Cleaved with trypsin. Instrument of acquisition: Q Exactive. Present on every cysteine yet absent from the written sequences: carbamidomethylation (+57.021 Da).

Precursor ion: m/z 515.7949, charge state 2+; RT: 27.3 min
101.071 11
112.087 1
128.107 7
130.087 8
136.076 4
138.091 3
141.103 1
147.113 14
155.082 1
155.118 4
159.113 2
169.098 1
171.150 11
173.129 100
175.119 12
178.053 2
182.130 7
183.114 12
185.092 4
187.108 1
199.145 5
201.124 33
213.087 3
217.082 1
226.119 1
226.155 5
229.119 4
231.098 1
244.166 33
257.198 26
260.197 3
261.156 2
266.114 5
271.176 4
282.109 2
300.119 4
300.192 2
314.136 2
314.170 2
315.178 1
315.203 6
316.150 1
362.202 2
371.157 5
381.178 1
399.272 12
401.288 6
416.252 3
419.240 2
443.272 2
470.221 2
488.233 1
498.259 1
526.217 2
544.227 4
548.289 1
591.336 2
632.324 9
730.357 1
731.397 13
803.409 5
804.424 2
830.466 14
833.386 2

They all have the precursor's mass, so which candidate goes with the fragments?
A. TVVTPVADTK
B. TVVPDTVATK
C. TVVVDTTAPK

Best fit: C

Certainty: 0.99
Peaks accounted for: y1-17 = 130.087, internal AP-28 = 141.103, y1 = 147.113, internal AP = 169.098, internal VV-28 = 171.150, a2 = 173.129, b2-18 = 183.114, internal VV = 199.145, b2 = 201.124, internal DT = 217.082, y2-18 = 226.155, y2 = 244.166, b3 = 300.192, internal VVD = 314.170, y3 = 315.203, internal VDT = 316.150, y4 = 416.252, y6 = 632.324, y7 = 731.397, y8 = 830.466